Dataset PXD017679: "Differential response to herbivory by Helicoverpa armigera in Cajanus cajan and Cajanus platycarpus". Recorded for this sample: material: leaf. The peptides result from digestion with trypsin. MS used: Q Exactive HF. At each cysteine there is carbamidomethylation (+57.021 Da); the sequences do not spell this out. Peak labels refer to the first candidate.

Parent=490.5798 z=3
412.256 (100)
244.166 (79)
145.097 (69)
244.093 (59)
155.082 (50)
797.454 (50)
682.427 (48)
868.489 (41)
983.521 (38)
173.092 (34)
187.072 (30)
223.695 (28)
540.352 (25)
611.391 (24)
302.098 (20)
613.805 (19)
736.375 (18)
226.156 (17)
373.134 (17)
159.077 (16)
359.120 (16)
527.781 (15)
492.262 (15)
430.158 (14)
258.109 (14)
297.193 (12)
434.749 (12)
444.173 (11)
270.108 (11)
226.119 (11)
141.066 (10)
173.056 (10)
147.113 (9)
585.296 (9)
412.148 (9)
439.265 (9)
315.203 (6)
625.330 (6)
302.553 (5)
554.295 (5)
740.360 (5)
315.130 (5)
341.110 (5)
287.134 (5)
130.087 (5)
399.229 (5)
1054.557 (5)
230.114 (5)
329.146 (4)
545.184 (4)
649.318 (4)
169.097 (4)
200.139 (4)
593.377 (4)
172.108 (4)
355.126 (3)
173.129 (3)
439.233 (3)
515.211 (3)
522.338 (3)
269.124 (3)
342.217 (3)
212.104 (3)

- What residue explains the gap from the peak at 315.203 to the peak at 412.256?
  Peak-to-peak difference 97.053; matches proline (P), residue mass 97.053.

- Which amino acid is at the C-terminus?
  That is lysine (K).

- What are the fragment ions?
  147.113,y1+
244.166,y2+
315.203,y3+
412.256,y4+
540.352,y5+
611.391,y6+
682.427,y7+
797.454,y8+
399.229,y8++
868.489,y9+
434.749,y9++
983.521,y10+
492.262,y10++
1054.557,y11+
527.781,y11++
585.296,y12++
613.805,y13++
649.318,y14++
173.092,b2+
130.087,y1-NH3+
226.156,y2-H2O+
297.193,y3-H2O+
155.082,b2-H2O+
226.119,b3-H2O+
145.097,a2+
159.077,internal-DA-CO
169.097,internal-PA
173.056,internal-GD
187.072,internal-DA
200.139,internal-AK
212.104,internal-TAG-H2O
230.114,internal-TAG
244.093,internal-AGD
258.109,internal-ADA
302.098,internal-DAD
315.130,internal-AGDA
329.146,internal-ADAA
359.120,internal-GDAD
373.134,internal-DADA

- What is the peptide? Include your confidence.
  ATAGDADADAAKPAPK, near certain, 99%

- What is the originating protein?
  Plastid lipid-associated protein/fibrillin conserved domain-containing protein (KK1_039238, A0A151RAD9), residues 47 to 62.

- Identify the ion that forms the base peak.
  The peak at m/z 412.256 comes from y4+, that is, the last 4 residues (PAPK), charge 1+.

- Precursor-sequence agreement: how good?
  The theoretical m/z is 490.5792, which gives an error of +1.2 ppm.

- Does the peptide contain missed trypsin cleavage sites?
  The peptide contains none.